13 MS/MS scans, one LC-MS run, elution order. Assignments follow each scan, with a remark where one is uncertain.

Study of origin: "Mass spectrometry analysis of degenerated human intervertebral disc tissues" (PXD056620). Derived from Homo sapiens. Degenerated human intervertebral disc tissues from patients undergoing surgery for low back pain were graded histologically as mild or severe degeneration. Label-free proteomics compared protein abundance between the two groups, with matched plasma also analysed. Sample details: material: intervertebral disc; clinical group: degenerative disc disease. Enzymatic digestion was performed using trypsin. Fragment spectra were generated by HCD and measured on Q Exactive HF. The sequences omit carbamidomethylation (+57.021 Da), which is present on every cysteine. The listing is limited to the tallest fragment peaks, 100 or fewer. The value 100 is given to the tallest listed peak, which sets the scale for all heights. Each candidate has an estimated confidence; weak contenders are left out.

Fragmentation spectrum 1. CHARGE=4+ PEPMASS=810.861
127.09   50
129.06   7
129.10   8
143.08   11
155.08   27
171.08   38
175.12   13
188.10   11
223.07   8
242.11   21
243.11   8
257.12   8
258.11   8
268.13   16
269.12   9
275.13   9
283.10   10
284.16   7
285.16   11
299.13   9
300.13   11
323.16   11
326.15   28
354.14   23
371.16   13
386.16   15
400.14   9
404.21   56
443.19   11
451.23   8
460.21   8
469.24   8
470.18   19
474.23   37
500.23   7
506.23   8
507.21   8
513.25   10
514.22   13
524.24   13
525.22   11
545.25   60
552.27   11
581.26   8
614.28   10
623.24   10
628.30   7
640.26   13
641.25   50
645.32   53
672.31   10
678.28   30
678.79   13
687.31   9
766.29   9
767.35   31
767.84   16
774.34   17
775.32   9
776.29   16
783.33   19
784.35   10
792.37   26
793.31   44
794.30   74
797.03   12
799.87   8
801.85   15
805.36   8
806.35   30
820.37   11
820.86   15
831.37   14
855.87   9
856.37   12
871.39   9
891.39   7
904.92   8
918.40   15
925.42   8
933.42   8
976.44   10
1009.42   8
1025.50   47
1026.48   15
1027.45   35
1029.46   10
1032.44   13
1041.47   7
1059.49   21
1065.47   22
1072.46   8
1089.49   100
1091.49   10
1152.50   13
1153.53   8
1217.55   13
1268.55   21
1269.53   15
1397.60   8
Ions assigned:
175.12 y1 +R
474.23 y4 +P[Oxidation]GE
678.28 y6 +GM[Oxidation]
460.21 y8^2 +LQ
976.44 y9 +G
1089.49 y10 +P[Oxidation]
545.25 y10^2
1217.55 y12 +GA
801.85 y16^2
805.36 y26^3
129.06 b2 +GA
243.11 b3 +N
300.13 b4 +G
371.16 b5 +A
1269.53 b15
1397.60 b17 +GA
614.28 y6-CH4SO
1072.46 y10-NH3
513.25 y10-CH4SO^2
283.10 b4-NH3
354.14 b5-NH3
1009.42 b12-NH3
1065.47 b13-H2O
775.32 b19-H2O^2
1032.44 b25-NH3^2
1152.50 b28-H2O^2
257.12 internal QGA
258.11 internal P[Oxidation]GS
284.16 internal P[Oxidation]GL
299.13 internal GAP[Oxidation]G
386.16 internal P[Oxidation]GSQ
400.14 internal P[Oxidation]GND
443.19 internal P[Oxidation]GSQG
469.24 internal P[Oxidation]GLQG
514.22 internal P[Oxidation]GSQGA
Candidate: GANGAP[Oxidation]GNDGAKGDAGAP[Oxidation]GAP[Oxidation]GSQGAP[Oxidation]GLQGM[Oxidation]P[Oxidation]GER
P(correct): 30%
Next best: -

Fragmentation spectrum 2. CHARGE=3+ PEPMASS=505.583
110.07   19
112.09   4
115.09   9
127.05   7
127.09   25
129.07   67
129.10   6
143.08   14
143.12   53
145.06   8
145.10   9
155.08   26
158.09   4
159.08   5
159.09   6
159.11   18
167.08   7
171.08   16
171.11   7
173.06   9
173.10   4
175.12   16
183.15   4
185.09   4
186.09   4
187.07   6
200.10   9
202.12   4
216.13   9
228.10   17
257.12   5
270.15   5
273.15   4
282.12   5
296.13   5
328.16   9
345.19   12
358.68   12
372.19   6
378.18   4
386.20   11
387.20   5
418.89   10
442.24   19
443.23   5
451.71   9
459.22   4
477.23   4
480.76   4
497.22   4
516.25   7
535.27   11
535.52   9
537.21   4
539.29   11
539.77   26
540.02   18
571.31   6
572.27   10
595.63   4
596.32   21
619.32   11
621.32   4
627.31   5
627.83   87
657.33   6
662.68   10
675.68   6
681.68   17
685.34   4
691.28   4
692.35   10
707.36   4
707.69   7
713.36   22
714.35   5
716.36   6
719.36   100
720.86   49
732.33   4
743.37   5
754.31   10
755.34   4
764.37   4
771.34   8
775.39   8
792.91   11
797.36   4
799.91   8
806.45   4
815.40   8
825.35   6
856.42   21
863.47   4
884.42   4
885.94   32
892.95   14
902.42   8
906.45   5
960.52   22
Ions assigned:
175.12 y1 +R
345.19 y3 +GP[Oxidation]
173.10 y3^2
442.24 y4 +P
539.29 y5 +P
270.15 y5^2
596.32 y6 +G
806.45 y8 +PI
863.47 y9 +G
960.52 y10 +P
480.76 y10^2
621.32 y13^2 +SGH
173.06 b2 +DG
158.09 y1-NH3
328.16 y3-NH3
537.21 b6-H2O
691.28 b8-H2O
145.06 a2
110.07 imm(H)
112.09 imm(R-NH3)
Candidate: DGTSGHPGPIGPPGP[Oxidation]R
P(correct): 50%
Next best: DGTSGHPGPIGPP[Oxidation]GPR, 20%

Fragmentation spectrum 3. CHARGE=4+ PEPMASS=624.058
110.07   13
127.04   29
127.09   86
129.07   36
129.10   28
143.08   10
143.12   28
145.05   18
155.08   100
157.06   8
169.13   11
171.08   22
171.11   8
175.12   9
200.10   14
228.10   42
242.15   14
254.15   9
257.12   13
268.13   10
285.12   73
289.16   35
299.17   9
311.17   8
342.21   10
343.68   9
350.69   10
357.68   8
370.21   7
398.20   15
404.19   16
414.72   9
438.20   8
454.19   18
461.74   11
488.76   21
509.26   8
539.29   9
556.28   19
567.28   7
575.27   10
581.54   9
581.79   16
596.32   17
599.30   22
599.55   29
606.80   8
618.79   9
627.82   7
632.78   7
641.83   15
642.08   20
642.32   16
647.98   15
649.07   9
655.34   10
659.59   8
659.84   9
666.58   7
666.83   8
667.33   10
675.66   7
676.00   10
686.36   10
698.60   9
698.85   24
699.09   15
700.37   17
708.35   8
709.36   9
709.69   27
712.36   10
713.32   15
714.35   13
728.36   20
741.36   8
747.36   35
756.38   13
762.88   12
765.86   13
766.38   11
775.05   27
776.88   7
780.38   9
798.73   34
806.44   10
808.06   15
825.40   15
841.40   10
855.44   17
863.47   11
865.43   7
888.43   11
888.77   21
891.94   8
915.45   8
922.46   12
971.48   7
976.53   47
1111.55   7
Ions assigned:
175.12 y1 +R
539.29 y5
596.32 y6 +G
806.44 y8 +PI
863.47 y9 +G
976.53 y10 +P[Oxidation]
488.76 y10^2
708.35 y15^2
765.86 y16^2 +D
971.48 y20^2
647.98 y20^3
728.36 y23^3 +PSG
747.36 y24^3 +G
780.38 y25^3 +V
155.08 b2 +GP
254.15 b3 +V
311.17 b4 +G
618.79 b14^2
1111.55 b25^2
741.36 b25^3
127.09 a2
268.13 internal P[Oxidation]GP
299.17 internal P[Oxidation]GK
110.07 imm(H)
Candidate: GPVGPSGP[Oxidation]P[Oxidation]GKDGTSGHP[Oxidation]GPIGPP[Oxidation]GPR
P(correct): 65%
Next best: -

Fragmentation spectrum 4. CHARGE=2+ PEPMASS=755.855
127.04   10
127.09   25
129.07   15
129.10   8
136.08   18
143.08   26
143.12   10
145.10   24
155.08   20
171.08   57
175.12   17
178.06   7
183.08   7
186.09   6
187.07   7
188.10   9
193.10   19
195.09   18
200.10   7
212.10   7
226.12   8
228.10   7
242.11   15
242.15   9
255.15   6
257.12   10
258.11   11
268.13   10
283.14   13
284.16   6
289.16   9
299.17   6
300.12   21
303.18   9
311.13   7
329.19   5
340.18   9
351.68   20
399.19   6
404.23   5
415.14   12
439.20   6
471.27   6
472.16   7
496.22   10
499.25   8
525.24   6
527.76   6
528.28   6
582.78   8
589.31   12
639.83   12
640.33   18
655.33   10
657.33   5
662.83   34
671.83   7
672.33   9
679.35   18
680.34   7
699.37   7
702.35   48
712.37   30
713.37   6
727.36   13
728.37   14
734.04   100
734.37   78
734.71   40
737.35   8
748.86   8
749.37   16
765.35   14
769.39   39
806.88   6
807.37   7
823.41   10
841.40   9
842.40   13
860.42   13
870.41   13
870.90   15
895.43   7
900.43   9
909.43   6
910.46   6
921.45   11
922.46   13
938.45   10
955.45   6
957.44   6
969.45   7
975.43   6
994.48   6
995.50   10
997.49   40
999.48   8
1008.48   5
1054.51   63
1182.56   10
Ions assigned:
175.12 y1 +R
303.18 y3 +GA
471.27 y5 +PA
712.37 y8 +PSG
769.39 y9 +G
900.43 y10 +M
997.49 y11 +P
499.25 y11^2
1054.51 y12 +G
527.76 y12^2
1182.56 y13 +Q
258.11 b3 +EAG
582.78 y13-H2O^2
183.08 b2-H2O
311.13 b4-H2O
439.20 b5-H2O
496.22 b6-H2O
Candidate: EAGAQGPMGPSGPAGAR
P(correct): 99%
Next best: -
Elemental formula: C61H99N21O22S
Calculated monoisotopic mass: 1509.6994 Da
Bonds covered: 10 of 16
Protein match: Collagen alpha-1(II) chain (COL2A1, P02458)
Order taken from the database: E1-G3, P10-G12, P13-A14, G15-A16

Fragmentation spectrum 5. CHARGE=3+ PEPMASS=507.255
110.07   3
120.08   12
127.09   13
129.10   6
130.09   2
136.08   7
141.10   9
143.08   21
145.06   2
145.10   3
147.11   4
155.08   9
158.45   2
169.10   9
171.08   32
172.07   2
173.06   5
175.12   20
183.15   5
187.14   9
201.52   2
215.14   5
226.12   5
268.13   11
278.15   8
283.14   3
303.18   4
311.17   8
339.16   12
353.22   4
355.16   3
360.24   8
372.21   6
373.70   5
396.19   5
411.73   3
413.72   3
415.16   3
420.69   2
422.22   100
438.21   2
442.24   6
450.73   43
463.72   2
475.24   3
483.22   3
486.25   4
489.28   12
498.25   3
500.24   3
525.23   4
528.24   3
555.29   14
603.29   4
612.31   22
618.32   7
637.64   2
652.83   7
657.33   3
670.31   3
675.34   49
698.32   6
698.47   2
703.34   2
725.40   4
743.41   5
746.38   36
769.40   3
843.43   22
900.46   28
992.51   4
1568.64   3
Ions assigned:
175.12 y1 +R
442.24 y4 +P[Oxidation]GP
555.29 y5 +P[Oxidation]
278.15 y5^2
612.31 y6 +G
725.40 y7 +I
411.73 y8^2 +P
992.51 y10 +P[Oxidation]G
173.06 b2 +DG
415.16 b5 +ANG
528.24 b6 +I
698.32 b8 +P[Oxidation]G
145.06 a2
670.31 a8
Candidate: DGANGIP[Oxidation]GPIGP[Oxidation]P[Oxidation]GPR
P(correct): 35%
Next best: -

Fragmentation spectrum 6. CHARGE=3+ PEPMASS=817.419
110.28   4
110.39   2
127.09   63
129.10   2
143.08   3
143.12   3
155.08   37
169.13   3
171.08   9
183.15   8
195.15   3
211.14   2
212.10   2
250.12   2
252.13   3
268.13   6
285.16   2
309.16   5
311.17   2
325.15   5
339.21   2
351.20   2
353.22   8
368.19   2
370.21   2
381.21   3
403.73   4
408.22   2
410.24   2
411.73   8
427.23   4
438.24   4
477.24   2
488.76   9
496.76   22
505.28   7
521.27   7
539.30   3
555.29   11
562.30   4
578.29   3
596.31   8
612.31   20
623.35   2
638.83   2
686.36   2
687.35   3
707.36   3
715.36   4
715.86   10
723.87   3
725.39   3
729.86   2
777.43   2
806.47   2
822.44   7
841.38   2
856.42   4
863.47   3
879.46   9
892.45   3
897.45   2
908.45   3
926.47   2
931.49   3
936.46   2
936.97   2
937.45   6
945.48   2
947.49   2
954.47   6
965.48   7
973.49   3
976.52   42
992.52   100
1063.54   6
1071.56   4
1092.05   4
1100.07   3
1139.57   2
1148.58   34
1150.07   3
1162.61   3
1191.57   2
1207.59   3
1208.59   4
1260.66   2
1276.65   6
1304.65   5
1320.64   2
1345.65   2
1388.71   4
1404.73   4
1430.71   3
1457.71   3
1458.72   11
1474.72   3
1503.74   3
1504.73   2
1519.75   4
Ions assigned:
555.29 y5
612.31 y6 +G
725.39 y7 +I
822.44 y8 +P
411.73 y8^2
879.46 y9 +G
992.52 y10 +P[Oxidation]
496.76 y10^2
1162.61 y12 +GI
1276.65 y13 +N
638.83 y13^2
1404.73 y15 +GA
1519.75 y16 +D
973.49 y21^2
1071.56 y23^2 +PV
1100.07 y24^2 +G
1148.58 y25^2 +P
155.08 b2 +GP
252.13 b3 +P
309.16 b4 +G
505.28 b6 +PV
562.30 b7 +G
931.49 b11
1345.65 b16
1458.72 b17 +I
729.86 b17^2
936.46 y20-NH3^2
1139.57 y25-H2O^2
127.09 a2
143.08 internal P[Oxidation]G-CO
171.08 internal P[Oxidation]G
183.15 internal PI-CO
211.14 internal PI
268.13 internal P[Oxidation]GP
285.16 internal NGI
311.17 internal GPVG
351.20 internal PGPV
370.21 internal PSGK
381.21 internal IP[Oxidation]GP
408.22 internal PGPVG
438.24 internal PVGPS
Candidate: GPPGPVGPSGKDGANGIP[Oxidation]GPIGP[Oxidation]P[Oxidation]GPR
P(correct): 35%
Next best: GPPGPVGPSGKDGANGIP[Oxidation]GPIGPP[Oxidation]GP[Oxidation]R, 35%

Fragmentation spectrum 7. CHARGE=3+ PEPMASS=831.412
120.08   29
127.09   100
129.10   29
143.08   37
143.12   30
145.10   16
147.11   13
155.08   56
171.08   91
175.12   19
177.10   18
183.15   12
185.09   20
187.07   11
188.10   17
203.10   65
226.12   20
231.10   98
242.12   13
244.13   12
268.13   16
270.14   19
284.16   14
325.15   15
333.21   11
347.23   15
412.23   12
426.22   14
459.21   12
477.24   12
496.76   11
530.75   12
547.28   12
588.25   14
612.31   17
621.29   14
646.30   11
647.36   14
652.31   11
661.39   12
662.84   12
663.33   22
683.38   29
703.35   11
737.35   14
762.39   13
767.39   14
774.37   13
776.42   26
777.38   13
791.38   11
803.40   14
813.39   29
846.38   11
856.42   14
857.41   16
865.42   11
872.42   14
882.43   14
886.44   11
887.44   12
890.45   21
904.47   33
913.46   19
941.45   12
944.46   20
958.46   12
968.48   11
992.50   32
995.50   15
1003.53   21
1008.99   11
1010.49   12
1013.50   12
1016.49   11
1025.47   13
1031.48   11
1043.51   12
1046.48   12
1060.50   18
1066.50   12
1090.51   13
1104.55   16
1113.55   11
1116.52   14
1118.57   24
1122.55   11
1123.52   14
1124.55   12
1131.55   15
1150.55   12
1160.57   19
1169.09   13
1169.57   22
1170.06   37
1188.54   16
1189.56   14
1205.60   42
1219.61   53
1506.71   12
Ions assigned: -
Candidate: no peptide assigned

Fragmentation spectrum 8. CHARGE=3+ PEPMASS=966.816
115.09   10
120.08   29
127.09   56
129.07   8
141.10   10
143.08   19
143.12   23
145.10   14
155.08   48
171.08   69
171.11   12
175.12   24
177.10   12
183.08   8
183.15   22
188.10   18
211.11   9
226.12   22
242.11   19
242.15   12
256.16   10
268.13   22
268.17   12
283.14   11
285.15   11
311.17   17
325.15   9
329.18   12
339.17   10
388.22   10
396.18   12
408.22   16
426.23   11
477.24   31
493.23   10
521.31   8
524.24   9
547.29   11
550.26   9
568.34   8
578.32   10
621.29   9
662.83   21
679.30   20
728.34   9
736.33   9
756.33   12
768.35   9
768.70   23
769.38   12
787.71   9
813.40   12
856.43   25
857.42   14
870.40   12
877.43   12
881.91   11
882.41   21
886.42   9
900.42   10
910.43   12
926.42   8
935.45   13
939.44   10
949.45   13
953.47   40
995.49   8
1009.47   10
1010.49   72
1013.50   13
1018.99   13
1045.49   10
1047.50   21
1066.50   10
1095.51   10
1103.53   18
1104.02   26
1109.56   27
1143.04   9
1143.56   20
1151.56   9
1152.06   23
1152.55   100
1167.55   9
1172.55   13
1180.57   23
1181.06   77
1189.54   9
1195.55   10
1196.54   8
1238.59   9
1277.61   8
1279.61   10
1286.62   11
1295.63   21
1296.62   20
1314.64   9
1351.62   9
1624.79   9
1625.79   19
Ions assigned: -
Candidate: unassigned

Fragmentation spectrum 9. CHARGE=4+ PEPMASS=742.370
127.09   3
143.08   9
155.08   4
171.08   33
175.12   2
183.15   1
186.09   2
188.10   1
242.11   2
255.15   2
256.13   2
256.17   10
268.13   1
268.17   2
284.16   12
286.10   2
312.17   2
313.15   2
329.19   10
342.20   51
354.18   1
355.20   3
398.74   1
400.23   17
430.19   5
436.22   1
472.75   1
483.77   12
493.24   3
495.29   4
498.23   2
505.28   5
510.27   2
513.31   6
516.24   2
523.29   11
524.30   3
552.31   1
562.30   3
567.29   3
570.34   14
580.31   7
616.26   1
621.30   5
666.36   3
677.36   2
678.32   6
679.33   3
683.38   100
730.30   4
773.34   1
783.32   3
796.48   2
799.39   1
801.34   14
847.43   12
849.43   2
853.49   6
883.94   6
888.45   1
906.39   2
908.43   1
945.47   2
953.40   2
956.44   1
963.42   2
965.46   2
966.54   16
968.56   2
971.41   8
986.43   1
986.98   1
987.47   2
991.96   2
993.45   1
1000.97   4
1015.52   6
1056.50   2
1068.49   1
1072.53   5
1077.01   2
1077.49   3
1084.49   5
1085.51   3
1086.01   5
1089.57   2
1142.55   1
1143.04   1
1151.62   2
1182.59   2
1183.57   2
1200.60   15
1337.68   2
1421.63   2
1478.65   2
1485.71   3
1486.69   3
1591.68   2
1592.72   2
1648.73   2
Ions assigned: -
Candidate: unassigned

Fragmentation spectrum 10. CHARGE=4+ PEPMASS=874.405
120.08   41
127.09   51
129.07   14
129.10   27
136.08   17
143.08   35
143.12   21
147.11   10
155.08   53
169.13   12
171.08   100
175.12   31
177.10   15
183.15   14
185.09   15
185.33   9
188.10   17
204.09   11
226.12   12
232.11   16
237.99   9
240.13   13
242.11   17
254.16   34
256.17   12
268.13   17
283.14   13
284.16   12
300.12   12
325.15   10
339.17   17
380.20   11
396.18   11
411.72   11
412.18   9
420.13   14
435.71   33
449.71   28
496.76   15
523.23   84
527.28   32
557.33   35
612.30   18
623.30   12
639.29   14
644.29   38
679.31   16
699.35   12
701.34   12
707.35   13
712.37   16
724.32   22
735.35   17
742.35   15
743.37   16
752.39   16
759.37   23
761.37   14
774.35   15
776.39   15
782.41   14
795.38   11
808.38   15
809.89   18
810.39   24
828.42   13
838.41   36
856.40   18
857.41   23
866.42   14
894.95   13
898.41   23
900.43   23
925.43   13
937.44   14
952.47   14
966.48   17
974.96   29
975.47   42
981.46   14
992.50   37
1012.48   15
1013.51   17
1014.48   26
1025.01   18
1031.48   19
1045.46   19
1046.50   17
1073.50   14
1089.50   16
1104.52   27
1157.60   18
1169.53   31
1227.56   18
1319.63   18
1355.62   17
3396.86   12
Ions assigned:
147.11 y1 +K
557.33 y5
752.39 y13^2
809.89 y14^2 +N[Deamidated]
838.41 y15^2 +G
894.95 y16^2 +L
974.96 y17^2 +C
1104.52 y19^2 +CV
254.16 b2 +RP
735.35 b7
898.41 b8 +Y
449.71 b8^2
1045.46 b9 +M[Oxidation]
523.23 b9^2
644.29 b11^2 +LE
724.32 b12^2 +C
129.10 y1-H2O
828.42 y7-NH3
743.37 y13-H2O^2
707.35 a7
420.13 internal CVC
136.08 imm(Y)
975.47 y17^2 isotope
Candidate: RPHETGGYM[Oxidation]LECVCLGN[Deamidated]GKGEWTCKPIAEK
P(correct): 75%
Next best: -

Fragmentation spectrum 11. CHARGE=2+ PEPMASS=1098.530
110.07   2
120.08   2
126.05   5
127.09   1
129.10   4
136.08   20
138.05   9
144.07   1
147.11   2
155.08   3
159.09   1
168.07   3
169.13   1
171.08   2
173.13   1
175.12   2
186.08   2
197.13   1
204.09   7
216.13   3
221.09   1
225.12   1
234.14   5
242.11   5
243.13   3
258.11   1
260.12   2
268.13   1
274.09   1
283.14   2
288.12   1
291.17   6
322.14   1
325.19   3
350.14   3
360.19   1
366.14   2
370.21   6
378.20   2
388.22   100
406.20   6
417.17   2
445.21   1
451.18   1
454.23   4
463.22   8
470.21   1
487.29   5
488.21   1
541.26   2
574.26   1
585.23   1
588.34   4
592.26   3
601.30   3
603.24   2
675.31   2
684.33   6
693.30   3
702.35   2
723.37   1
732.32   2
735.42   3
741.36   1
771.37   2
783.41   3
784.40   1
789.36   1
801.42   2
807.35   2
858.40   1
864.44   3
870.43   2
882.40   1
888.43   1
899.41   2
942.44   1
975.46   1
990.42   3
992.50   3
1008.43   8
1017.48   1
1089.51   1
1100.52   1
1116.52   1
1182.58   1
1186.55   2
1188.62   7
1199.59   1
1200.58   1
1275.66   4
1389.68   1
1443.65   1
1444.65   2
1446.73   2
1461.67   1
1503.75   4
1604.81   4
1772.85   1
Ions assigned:
147.11 y1 +K
234.14 y2 +S
291.17 y3 +G
388.22 y4 +P
487.29 y5 +V
588.34 y6 +T
864.44 y8 +EF
992.50 y9 +Q
1188.62 y11 +PV
1275.66 y12 +S
1446.73 y14 +GN
1503.75 y15 +G
1604.81 y16 +T
243.13 b2 +[Formyl]-IT
406.20 b3 +Y
463.22 b4 +G
592.26 b5 +E
693.30 b6 +T
807.35 b8 +GG
1008.43 b10 +NS
1461.67 b14
129.10 y1-H2O
216.13 y2-H2O
370.21 y4-H2O
1772.85 y18-H2O
225.12 b2-H2O
445.21 b4-H2O
574.26 b5-H2O
675.31 b6-H2O
732.32 b7-H2O
990.42 b10-H2O
1186.55 b12-H2O
1443.65 b14-H2O
378.20 a3
1089.51 precursor-H2O^2
127.09 internal PG-CO
155.08 internal PG
169.13 internal PV-CO
197.13 internal PV
221.09 internal YG
242.11 internal PGS
258.11 internal QE
288.12 internal GET
322.14 internal TYG
325.19 internal PVQ
350.14 internal YGE
451.18 internal TYGE
454.23 internal PVQE
601.30 internal PVQEF
702.35 internal PVQEFT
120.08 imm(F)
136.08 imm(Y)
1444.65 b14-H2O isotope
Candidate: [Formyl]-ITYGETGGNSPVQEFTVPGSK
P(correct): 80%
Next best: -

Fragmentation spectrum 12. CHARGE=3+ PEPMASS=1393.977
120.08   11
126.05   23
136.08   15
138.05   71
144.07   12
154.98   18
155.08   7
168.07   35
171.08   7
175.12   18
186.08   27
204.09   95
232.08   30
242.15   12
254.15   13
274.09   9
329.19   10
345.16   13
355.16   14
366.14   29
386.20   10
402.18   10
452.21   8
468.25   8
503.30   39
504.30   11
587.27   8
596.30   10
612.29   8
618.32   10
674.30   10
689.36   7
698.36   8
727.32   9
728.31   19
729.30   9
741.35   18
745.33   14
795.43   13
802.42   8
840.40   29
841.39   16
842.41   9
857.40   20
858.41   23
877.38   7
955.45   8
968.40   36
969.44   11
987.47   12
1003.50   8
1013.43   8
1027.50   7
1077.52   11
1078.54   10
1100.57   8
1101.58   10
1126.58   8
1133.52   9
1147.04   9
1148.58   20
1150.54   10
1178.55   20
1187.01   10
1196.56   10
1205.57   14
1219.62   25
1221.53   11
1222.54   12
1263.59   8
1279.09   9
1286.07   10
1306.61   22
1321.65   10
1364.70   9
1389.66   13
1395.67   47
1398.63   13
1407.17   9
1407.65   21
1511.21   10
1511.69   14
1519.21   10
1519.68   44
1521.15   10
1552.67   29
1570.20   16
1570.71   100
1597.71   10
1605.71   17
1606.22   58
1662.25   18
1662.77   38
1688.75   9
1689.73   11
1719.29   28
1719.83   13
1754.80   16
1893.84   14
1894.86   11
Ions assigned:
175.12 y1 +R
503.30 y4 +QTV
618.32 y5 +D
689.36 y6 +A
1077.52 y9 +GW[Dioxidation]L
1148.58 y10 +A
1263.59 y11 +D
1688.75 y14 +HQC
1221.53 y21^2
232.08 b2 +AC
345.16 b3 +L
587.27 b5 +QN
674.30 b6 +S
745.33 b7 +A
858.41 b8 +I
1689.73 b30^2
1003.50 y8-NH3
727.32 b7-H2O
728.31 b7-NH3
840.40 b8-H2O
841.39 b8-NH3
1306.61 b24-NH3^2
1894.86 b34-NH3^2
355.16 internal PEQ
402.18 internal CLQ
468.25 internal PEQL
596.30 internal PEQLQ
120.08 imm(F)
136.08 imm(Y)
Candidate: ACLQNSAIIATPEQLQAAYEDGFHQCDAGW[Dioxidation]LADQTVR
P(correct): 40%
Next best: -

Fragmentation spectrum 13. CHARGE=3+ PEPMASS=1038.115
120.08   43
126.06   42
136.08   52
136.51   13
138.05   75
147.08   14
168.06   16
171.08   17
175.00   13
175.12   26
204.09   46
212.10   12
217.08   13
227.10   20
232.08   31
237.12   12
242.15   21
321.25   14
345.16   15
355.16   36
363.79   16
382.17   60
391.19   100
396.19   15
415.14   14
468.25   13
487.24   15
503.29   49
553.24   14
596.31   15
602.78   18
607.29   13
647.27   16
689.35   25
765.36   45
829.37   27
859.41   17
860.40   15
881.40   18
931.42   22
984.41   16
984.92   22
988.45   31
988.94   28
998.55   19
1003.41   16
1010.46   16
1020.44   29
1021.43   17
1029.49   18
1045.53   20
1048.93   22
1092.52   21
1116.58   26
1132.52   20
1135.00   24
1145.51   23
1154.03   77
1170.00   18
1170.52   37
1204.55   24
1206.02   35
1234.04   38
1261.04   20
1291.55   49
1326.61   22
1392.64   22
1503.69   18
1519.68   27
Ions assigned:
391.19 y3 +SRE
396.19 y6^2 +RED
553.24 y9^2 +QAD
1204.55 y10 +V
602.78 y10^2
765.36 y13^2 +PLD
1154.03 y19^2
1234.04 y20^2 +C
1291.55 y21^2 +N[Deamidated]
217.08 b2 +TN[Deamidated]
1145.51 y19-NH3^2
415.14 b4-NH3
120.08 imm(F)
Candidate: TN[Deamidated]TNVN[Deamidated]CPIECFMPLDVQADREDSRE
P(correct): 80%
Next best: -